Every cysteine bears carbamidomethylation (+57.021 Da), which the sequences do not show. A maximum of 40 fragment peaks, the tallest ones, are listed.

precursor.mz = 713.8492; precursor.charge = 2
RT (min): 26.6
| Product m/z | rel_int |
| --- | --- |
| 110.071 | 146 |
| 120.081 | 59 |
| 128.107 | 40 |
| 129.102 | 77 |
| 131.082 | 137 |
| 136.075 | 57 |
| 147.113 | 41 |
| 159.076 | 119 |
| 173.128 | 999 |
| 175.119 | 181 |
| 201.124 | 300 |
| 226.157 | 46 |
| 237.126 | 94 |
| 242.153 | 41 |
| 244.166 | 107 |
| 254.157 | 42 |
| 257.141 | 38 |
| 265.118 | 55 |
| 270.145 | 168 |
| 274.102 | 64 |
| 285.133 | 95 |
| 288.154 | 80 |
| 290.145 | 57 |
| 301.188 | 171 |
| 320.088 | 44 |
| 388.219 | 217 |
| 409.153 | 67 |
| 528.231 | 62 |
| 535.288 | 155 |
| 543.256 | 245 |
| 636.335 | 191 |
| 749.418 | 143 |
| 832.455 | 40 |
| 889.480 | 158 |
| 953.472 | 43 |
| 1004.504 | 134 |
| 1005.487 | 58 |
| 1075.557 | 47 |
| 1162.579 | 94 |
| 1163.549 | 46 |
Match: SLSADGM(ox)LTFSGPK, near certain, 99%
Chemical formula: C61H99N15O22S; Precursor mass error: +2.0 ppm; Intensity explained: 71%; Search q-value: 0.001; Protein match: Alpha-crystallin A chain (Cryaa, P24622); Residues: 155-168; Protein's organism: Mus musculus; Order taken from the database: S1-L2, A4-D5, G6-M7
Peak assignments: 120.081 is imm. F, 129.102 is y1-18, 131.082 is internal-SA-28, 147.113 is y1, 159.076 is internal-SA, 173.128 is a2, 201.124 is b2, 226.157 is y2-18, 244.166 is y2, 270.145 is b3-18, 274.102 is internal-SAD, 288.154 is b3, 301.188 is y3, 388.219 is y4, 535.288 is y5, 636.335 is y6, 749.418 is y7, 832.455 is y8-64, 889.480 is y9-64, 953.472 is y9, 1004.504 is y10-64, 1162.579 is y12-64

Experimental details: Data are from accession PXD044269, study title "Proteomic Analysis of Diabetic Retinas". This one is from Mus musculus. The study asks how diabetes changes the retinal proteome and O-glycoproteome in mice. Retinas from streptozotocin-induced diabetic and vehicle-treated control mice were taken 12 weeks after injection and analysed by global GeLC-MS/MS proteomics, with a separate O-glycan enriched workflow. The digesting enzyme was trypsin. Acquisition: HCD on LTQ Orbitrap Velos.